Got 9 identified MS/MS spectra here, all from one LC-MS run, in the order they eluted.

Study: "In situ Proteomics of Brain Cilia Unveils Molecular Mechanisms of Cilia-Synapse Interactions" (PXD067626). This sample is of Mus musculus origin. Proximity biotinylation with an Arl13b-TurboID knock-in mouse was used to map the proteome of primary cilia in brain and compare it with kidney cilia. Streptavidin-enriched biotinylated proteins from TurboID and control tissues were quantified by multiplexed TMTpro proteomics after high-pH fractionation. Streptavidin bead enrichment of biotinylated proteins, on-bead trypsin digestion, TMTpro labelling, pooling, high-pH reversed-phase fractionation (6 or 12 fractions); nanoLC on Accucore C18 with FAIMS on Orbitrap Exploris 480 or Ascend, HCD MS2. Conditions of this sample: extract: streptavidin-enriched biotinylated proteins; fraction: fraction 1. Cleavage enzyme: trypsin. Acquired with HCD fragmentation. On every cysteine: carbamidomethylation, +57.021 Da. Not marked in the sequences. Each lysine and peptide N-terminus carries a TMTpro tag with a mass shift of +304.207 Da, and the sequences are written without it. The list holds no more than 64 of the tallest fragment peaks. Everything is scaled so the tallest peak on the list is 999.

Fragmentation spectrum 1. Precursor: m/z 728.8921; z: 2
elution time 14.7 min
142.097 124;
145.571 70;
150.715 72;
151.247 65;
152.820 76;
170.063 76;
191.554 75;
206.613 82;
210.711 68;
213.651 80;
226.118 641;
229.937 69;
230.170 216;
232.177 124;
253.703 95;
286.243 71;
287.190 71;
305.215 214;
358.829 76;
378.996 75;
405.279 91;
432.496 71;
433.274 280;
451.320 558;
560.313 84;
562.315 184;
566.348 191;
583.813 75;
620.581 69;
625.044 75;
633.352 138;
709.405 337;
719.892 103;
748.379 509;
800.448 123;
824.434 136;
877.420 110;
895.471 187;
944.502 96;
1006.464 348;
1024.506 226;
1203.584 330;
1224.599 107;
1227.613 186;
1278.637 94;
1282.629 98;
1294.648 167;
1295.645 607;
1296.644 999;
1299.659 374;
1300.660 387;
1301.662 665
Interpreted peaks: intact tag (305.22); a1 (405.28); b1 (433.27); y1 (451.32); b2 (562.32); b3 (633.35); y3 (709.41); parent-H2O++ (719.89); b4 (748.38); y4 (824.43); b5 (877.42); y5 (895.47); b6 (1006.46); y6 (1024.51)
What it could be:
  QEADEEK (prob. 99%)
Formula: C49[13C]14H103N11[15N]4O23
Mass error: -0.4 ppm
Share of listed intensity explained: 33%
Bonds covered: 6 of 6
Observed mass: 1455.770 Da

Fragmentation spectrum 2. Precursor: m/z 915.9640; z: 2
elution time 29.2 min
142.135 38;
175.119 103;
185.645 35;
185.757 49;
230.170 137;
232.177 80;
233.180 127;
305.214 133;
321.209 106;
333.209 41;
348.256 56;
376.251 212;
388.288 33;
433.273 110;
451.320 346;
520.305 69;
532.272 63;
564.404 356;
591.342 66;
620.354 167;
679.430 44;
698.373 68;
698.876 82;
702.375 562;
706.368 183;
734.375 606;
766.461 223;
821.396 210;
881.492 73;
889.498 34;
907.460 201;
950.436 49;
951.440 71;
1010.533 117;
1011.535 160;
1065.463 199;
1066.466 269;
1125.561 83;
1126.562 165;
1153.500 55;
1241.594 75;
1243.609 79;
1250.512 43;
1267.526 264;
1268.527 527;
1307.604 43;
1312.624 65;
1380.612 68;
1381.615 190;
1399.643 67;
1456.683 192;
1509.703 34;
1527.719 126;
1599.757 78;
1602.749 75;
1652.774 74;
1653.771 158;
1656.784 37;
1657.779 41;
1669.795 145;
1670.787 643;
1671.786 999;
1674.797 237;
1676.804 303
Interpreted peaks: intact tag (305.21); a1 (348.26); b1 (376.25); b2 (433.27); y1 (451.32); b3 (520.31); y2 (564.40); b4 (591.34); y3 (679.43); b5 (706.37); y4 (766.46); b6 (821.40); y5 (881.49); b7 (950.44); y6 (1010.53); b8 (1065.46); y7 (1125.56); b10 (1267.53); b11 (1380.61)
What it could be:
  AGSADDEDSDIK (prob. 99%)
Formula: C63[13C]14H125N15[15N]4O31
Mass error: -0.3 ppm
Share of listed intensity explained: 28%
Bonds covered: 11 of 11
Observed mass: 1829.913 Da

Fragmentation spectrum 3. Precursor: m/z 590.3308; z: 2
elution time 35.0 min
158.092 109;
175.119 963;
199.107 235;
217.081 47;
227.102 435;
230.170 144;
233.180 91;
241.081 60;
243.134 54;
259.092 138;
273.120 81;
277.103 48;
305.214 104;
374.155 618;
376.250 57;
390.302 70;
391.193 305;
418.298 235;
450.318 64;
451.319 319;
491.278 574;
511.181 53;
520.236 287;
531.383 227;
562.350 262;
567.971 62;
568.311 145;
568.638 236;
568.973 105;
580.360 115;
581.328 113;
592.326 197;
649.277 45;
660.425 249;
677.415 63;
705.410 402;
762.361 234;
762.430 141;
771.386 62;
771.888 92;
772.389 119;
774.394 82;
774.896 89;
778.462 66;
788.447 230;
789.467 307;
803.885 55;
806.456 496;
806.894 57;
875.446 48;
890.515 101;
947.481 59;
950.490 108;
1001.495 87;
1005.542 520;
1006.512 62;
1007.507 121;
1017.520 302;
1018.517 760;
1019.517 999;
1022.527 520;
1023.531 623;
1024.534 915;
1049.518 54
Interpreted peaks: y1-NH3 (158.09); y1 (175.12); y2-NH3 (273.12); intact tag (305.21); a1 (390.30); y3 (391.19); b1 (418.30); y4 (520.24); b2 (531.38); parent-H2O++ (581.33); y5 (649.28); b3 (660.43); y6 (762.36); b4 (789.47); b5 (890.52); b6 (1005.54)
What it could be:
  LIEETDR (prob. 99%)
Formula: C44[13C]7H87N11[15N]2O18
Mass error: +0.2 ppm
Share of listed intensity explained: 27%
Bonds covered: 6 of 6
Observed mass: 1178.647 Da

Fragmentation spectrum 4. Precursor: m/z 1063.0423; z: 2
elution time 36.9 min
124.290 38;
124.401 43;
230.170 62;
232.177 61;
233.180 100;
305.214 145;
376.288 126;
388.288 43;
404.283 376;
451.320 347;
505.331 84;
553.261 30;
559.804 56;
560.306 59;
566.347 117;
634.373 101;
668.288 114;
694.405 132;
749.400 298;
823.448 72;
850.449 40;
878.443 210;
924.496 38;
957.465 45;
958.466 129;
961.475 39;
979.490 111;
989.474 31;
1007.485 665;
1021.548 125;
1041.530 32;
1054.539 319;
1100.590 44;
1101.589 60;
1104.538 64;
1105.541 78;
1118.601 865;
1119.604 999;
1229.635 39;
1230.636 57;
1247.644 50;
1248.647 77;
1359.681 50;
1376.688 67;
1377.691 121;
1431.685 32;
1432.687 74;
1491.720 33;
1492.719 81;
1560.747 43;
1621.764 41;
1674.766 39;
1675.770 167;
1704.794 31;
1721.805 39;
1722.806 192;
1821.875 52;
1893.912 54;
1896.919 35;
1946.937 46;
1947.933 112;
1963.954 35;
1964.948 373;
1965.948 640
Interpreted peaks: intact tag (305.21); a1 (376.29); b1 (404.28); y1 (451.32); b2 (505.33); PPTEQ internal (553.26); y7++ (559.80); y7++ M+1 (560.31); y2 (566.35); b3 (634.37); PPTEQD internal (668.29); y3 (694.41); b4 (749.40); y4 (823.45); a5 (850.45); b5 (878.44); y5 (924.50); a6 (979.49); b6-H2O (989.47); b6 (1007.49); y6 (1021.55); parent-NH3++ (1054.54); y7-H2O (1100.59); y7-H2O M+1 (1101.59); b7 (1104.54); b7 M+1 (1105.54); y7 (1118.60); y7 M+1 (1119.60); y8-H2O (1229.64); y8-H2O M+1 (1230.64); y8 (1247.64); y8 M+1 (1248.65); y9 (1376.69); b10 (1431.69); y10 (1491.72); b12 (1674.77); y12 (1721.81)
What it could be:
  VTEDEEPPTEQDK (prob. 99%)
Formula: C78[13C]14H147N17[15N]4O35
Mass error: -0.9 ppm
Share of listed intensity explained: 69%
Bonds covered: 12 of 12
Observed mass: 2124.070 Da

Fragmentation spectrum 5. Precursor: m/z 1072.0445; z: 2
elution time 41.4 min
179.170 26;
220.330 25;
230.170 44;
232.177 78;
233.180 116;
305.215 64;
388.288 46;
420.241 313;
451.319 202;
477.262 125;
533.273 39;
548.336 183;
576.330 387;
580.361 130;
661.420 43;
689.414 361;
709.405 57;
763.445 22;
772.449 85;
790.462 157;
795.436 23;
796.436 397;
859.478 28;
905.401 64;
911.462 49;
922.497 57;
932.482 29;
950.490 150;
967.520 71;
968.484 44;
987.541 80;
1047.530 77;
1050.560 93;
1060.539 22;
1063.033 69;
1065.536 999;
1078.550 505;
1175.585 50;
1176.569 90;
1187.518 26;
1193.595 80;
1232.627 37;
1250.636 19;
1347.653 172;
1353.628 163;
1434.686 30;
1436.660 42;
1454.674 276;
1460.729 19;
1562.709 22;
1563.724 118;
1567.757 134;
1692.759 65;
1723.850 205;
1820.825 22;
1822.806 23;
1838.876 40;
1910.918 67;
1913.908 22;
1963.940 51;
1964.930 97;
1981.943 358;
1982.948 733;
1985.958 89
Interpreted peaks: intact tag (305.22); b1 (420.24); y1 (451.32); b2 (477.26); y7++ (533.27); a3 (548.34); b3 (576.33); y2 (580.36); a4 (661.42); b4 (689.41); y3 (709.41); b5-H2O (772.45); b5 (790.46); y4 (796.44); y5 (911.46); a6 (922.50); b6-H2O (932.48); b6 (950.49); y6 (968.48); y7-H2O (1047.53); a7 (1050.56); b7-H2O (1060.54); parent-H2O++ (1063.03); y7 (1065.54); b7 (1078.55); y8-NH3 (1176.57); y8 (1193.60); b9 (1232.63); b10 (1347.65); y9 (1353.63); b11 (1434.69); y10-H2O (1436.66); y10 (1454.67); b12 (1563.72); y11 (1567.76); b13 (1692.76); y13 (1723.85)
What it could be:
  DGVITCQPGDSEEK (prob. 99%)
Formula: C77[13C]14H149N19[15N]4O33S
Mass error: -0.7 ppm
Share of listed intensity explained: 73%
Bonds covered: 13 of 13
Observed mass: 2142.074 Da

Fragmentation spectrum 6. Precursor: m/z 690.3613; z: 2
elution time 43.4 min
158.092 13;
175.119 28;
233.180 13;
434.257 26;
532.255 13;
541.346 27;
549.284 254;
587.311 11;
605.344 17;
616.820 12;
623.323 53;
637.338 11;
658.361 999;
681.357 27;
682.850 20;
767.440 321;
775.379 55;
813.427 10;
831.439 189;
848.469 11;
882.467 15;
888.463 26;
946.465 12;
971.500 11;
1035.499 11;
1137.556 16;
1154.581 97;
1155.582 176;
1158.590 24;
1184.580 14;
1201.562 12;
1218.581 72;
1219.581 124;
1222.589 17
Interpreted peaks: y1-NH3 (158.09); y1 (175.12); b1 (434.26); y5-CH4SO (541.35); b2 (549.28); y5 (605.34); parent-CH4SO++ (658.36); parent-H2O++ (681.36); y7-CH4SO (767.44); b4 (775.38); y7-H2O (813.43); y7 (831.44); y8-CH4SO (882.47); b5 (888.46); y8 (946.47); b6-CH4SO (971.50); b6 (1035.50)
What it could be:
  EDPELM(ox)LGR (prob. 99%)
Formula: C52[13C]7H99N13[15N]2O20S
Mass error: -0.5 ppm
Share of listed intensity explained: 75%
Bonds covered: 6 of 8
Observed mass: 1378.708 Da

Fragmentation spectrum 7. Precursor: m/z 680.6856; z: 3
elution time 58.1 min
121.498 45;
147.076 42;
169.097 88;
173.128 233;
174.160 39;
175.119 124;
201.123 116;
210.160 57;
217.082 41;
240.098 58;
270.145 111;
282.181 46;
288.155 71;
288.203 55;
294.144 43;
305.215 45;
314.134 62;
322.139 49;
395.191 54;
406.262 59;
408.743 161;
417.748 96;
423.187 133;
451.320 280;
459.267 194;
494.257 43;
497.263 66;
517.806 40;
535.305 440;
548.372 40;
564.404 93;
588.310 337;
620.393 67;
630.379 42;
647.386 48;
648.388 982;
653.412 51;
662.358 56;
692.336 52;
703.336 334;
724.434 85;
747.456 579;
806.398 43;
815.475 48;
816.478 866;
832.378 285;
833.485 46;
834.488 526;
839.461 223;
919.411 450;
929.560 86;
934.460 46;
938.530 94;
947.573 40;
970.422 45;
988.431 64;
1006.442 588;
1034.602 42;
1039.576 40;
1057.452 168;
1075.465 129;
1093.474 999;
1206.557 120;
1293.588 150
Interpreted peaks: SI-CO internal (173.13); y1 (175.12); SI internal (201.12); SE internal (217.08); SIS-H2O internal (270.15); SIS internal (288.16); y2 (288.20); intact tag (305.22); b1 (406.26); y4 (459.27); b2 (535.31); y5 (588.31); a3 (620.39); b3-H2O (630.38); b3 (648.39); y6 (703.34); b4 (747.46); b5-H2O (816.48); y7 (832.38); b5 (834.49); y8 (919.41); b6-H2O (929.56); b6 (947.57); y9-H2O (988.43); y9 (1006.44); b7 (1034.60); y10-H2O (1075.47); y10 (1093.47); y11 (1206.56); y12 (1293.59)
What it could be:
  TELVSISSSEDEGNLR (prob. 99%)
Formula: C78[13C]7H143N21[15N]2O34
Mass error: +0.3 ppm
Share of listed intensity explained: 76%
Bonds covered: 14 of 15
Observed mass: 2039.035 Da

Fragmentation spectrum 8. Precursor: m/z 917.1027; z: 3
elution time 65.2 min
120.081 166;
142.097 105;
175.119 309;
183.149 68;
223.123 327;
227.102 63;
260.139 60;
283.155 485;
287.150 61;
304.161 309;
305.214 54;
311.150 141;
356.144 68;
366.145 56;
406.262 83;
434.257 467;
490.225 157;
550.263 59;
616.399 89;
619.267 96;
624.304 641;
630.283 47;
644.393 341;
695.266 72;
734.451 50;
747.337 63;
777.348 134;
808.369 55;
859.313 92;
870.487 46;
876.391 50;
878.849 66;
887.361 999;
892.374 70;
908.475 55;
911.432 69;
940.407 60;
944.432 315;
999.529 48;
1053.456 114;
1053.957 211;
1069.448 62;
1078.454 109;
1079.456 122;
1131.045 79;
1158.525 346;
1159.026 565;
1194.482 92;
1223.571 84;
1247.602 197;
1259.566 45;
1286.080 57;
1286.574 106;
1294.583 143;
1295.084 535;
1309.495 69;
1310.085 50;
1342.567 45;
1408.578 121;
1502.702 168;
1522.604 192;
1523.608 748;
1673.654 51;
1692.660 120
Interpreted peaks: imm. F (120.08); y1 (175.12); y2 (304.16); intact tag (305.21); PEE internal (356.14); y6-NH3++ (366.15); a1 (406.26); b1 (434.26); y4 (490.23); a3 (616.40); y5 (619.27); y10++ (624.30); b3 (644.39); y12++ (747.34); b5 (870.49); parent-NH3+++ (911.43); y15++ (940.41); y8 (944.43); b6 (999.53); y17++ (1053.46); y17++ M+1 (1053.96); y19++ (1158.53); y19++ M+1 (1159.03); b18++ (1223.57); y10 (1247.60); b10 (1502.70)
What it could be:
  EPIPEEQEMDFRPVEEGEER (prob. 99%)
Formula: C111[13C]7H182N28[15N]2O43S
Mass error: -0.4 ppm
Share of listed intensity explained: 47%
Bonds covered: 11 of 19
Observed mass: 2748.286 Da

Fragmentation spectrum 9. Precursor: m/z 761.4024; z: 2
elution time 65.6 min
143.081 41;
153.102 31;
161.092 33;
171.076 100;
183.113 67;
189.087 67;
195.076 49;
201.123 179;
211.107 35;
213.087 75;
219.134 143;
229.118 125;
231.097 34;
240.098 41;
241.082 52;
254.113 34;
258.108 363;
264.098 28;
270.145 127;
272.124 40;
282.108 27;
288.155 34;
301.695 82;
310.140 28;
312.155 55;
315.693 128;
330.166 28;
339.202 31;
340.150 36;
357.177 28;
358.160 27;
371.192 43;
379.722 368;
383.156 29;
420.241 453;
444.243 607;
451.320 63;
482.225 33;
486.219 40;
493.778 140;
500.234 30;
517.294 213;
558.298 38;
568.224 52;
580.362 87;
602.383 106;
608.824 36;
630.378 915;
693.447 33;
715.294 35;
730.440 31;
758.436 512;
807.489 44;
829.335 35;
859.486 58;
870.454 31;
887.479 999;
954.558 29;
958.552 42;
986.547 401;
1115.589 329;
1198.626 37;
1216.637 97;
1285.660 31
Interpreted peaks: TS-CO internal (161.09); TS-H2O internal (171.08); TS internal (189.09); y2-H2O (201.12); EV-H2O internal (211.11); ET-H2O internal (213.09); y2 (219.13); EV internal (229.12); ET internal (231.10); QE-H2O internal (240.10); QE internal (258.11); y3-H2O (288.16); VET-H2O internal (312.16); VET internal (330.17); PIQ internal (339.20); EVE-H2O internal (340.15); QEV internal (357.18); EVE internal (358.16); IQE internal (371.19); b1 (420.24); QEVE internal (486.22); b2 (517.29); a3 (602.38); b3 (630.38); a4 (730.44); b4 (758.44); a5 (859.49); b5-NH3 (870.45); b5 (887.48); a6 (958.55); b6 (986.55); b7 (1115.59); b8-H2O (1198.63); b8 (1216.64); b9-H2O (1285.66)
What it could be:
  DPIQEVETSTV (prob. 99%)
Formula: C59[13C]7H109N13[15N]2O25
Mass error: +0.5 ppm
Share of listed intensity explained: 71%
Bonds covered: 9 of 10
Observed mass: 1520.790 Da